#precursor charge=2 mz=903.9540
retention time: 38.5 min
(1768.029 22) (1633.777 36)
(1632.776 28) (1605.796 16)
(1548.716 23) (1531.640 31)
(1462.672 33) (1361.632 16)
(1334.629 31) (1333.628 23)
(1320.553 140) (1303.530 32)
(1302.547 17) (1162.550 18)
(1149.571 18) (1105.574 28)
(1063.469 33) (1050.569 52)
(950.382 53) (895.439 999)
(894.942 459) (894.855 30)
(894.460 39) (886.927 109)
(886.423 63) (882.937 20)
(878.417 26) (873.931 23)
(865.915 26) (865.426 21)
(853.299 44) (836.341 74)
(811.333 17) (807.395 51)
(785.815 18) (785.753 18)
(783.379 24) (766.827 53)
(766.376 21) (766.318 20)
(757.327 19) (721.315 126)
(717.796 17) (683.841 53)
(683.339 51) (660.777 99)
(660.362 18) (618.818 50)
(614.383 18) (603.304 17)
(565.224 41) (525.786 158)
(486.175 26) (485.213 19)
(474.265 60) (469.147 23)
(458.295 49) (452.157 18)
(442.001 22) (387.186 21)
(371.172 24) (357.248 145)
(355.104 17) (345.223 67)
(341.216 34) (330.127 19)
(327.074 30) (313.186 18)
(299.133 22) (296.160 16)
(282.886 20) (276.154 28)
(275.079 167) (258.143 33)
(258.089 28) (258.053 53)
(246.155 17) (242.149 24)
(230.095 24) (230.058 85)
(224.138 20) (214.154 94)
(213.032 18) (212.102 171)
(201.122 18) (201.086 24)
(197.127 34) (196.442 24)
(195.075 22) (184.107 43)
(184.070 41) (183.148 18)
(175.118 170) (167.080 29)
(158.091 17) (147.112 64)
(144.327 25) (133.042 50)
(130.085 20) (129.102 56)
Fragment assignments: 175.118: y1 +R; 246.155: y2 +A; 345.223: y3 +V; 474.265: y4 +E; 603.304: y5 +E; 766.376: y6 +Y; 894.460: y7 +K; 1050.569: y8 +R; 525.786: y8++; 618.818: y10++ +AD; 683.339: y11++ +E; 783.379: y13++ +AE; 242.149: b2 +QI; 313.186: b3 +A; 757.327: b7; 1333.628: b11; 1462.672: b12 +E; 1632.776: b14 +VA; 158.091: y1-NH3; 1548.716: y13-NH3; 224.138: b2-H2O; 296.160: b3-NH3; 214.154: a2; 894.942: parent-H2O++; 895.439: parent-NH3++; 201.086: internal AE; 330.127: internal AEE; 683.841: y11++ iso1; 1334.629: b11 iso1; 1633.777: b14 iso1
Sequence: QIAEEADRKYEEVAR, 99%
Modifications: none
Precursor error: +1.5 ppm
Share of listed intensity explained: 48%
Bonds covered: 12 of 14
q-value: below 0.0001
Organism: Sparus aurata

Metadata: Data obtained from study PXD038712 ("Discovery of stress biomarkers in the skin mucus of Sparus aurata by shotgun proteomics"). The sample was obtained from Sparus aurata. Conditions of this sample: material: skin mucus; treatment: hypoxia. The peptides result from digestion with trypsin. For these measurements the instrument was Q Exactive.